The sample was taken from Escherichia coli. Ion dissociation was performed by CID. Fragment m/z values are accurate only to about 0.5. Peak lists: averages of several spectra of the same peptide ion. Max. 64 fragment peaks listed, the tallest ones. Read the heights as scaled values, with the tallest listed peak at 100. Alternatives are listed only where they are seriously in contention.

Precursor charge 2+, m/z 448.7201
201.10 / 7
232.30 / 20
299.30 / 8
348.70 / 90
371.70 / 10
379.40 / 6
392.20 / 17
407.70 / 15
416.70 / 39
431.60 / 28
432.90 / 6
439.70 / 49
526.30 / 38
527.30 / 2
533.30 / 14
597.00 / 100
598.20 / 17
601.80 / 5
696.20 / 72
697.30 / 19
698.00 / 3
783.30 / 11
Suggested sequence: LSVAM[+15.9949]M[+15.9949]GR
Confidence: 0.99
Mods: oxidation on M5 and oxidation on M6
Protein: Glucose-1-phosphate thymidylyltransferase 1 (rfbA, P37744)
Position in protein: 213-220
Residues the ladder does not order: G7-R8
Matched peaks:
232.30: y2 +GR
379.40: y3 +M[+15.9949]
526.30: y4 +M[+15.9949]
597.00: y5 +A
299.30: y5(2+)
696.20: y6 +V
348.70: y6(2+)
783.30: y7 +S
392.20: y7(2+)
201.10: b2 +LS
439.70: p-18(2+)
527.30: y4 M+1
697.30: y6 M+1